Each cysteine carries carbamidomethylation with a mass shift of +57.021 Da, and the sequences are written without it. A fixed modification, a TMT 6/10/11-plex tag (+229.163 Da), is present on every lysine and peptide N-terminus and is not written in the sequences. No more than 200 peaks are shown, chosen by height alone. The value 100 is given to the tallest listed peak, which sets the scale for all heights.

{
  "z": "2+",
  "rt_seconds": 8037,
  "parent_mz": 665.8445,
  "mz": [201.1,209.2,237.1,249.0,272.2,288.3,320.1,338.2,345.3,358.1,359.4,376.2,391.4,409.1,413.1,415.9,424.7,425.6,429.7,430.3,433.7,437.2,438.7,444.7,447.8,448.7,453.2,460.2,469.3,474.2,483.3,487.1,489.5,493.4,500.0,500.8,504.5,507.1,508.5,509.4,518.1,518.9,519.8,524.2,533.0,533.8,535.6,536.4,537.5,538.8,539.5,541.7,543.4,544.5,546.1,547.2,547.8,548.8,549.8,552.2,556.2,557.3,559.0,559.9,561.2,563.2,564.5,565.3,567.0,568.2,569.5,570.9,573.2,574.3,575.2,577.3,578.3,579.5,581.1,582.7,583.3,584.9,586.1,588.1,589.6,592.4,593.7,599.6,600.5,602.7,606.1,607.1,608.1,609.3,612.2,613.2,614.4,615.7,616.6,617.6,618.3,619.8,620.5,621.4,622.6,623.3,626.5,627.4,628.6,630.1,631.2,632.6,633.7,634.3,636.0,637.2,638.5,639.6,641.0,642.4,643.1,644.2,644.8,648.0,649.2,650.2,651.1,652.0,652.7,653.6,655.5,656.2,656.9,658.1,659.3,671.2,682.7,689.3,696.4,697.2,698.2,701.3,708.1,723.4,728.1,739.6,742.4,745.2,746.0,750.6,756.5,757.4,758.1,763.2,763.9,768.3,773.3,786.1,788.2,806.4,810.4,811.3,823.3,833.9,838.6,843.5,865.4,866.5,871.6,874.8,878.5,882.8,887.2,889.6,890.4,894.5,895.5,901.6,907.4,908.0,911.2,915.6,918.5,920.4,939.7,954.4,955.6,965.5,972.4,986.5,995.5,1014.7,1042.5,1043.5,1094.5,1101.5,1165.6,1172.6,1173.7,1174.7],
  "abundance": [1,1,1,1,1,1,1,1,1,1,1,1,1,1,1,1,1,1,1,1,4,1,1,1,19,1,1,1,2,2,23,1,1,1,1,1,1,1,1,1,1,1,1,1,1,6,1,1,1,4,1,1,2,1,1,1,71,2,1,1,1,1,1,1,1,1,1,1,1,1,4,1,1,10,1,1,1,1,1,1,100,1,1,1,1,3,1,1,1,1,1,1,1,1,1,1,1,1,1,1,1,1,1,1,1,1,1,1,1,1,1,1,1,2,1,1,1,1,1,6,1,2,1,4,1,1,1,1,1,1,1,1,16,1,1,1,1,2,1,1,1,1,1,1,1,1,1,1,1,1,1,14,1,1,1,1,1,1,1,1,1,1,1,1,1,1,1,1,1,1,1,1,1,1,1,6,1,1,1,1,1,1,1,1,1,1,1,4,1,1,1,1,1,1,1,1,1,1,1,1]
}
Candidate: EALVDHAEAF - high
Precursor error: -1.7 ppm
Precursor neutral mass: 1329.674 Da
Specificity: one end was not made by the enzyme
Order not shown by the fragments: E1-V4
Marked peaks: b(6)++ (447.8); b(7)++ (483.3); b(8)-H2O++ (538.8); b(8)++ (547.8); y(5) (574.3); y(5) isotope (575.2); b(9)++ (583.3); b(4) (642.4); p-H2O++ (656.9); y(6) (689.3); b(5) (757.4); b(6) (894.5); b(6) isotope (895.5); b(7) (965.5)

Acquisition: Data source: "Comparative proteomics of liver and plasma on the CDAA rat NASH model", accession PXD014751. The sample was obtained from Rattus norvegicus. The digest was prepared with trypsin. Fragmentation: CID; instrument: Orbitrap Fusion Lumos. Expect fragment mass errors of up to 0.5 m/z.